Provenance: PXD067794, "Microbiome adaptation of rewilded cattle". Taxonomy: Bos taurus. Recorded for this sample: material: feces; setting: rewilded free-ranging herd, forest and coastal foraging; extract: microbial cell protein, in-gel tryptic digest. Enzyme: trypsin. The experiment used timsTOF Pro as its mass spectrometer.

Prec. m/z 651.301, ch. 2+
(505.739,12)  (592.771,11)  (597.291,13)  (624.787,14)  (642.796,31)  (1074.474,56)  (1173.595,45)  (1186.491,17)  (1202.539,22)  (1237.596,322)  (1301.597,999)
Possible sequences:
1. VQAQM[+15.9949]KDYM[+15.9949]R (60%)
2. another sequence or form (40%)
Neutral mass: 1300.587 Da
Marked peaks: 592.771 = y9-H2O++, 642.796 = prec-NH3++, 1074.474 = y8+, 1202.539 = y9+, 1301.597 = prec+